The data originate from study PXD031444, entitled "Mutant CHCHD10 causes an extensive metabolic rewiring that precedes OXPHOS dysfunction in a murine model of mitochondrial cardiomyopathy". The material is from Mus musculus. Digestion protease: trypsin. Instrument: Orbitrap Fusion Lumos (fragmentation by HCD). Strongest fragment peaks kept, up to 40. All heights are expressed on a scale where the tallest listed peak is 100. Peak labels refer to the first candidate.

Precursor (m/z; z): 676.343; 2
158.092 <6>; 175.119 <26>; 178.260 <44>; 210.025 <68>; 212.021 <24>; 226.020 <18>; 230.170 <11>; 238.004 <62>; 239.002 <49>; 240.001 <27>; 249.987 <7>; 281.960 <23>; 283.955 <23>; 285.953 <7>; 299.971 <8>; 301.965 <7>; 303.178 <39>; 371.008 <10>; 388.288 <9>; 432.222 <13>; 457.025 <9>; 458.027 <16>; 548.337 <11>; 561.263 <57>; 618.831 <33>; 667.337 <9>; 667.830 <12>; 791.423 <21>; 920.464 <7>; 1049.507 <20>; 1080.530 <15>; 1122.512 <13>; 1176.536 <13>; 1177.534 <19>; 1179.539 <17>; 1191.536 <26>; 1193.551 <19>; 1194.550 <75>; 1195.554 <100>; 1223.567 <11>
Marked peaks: y1 +R at 175.119 | y2 +Q at 303.178 | y3 +E at 432.222 | y4 +E at 561.263 | y7^2 +K[TMTpro]QD at 618.831 | b2 +DK[TMTpro] at 548.337 | b4 +QD at 791.423 | b5 +E at 920.464 | b6 +E at 1049.507 | y1-NH3 at 158.092 | prec-H2O^2 at 667.337 | prec-NH3^2 at 667.830
Top hit: DK[TMTpro]QDEEQR (0.99)
Share of listed intensity explained: 26%
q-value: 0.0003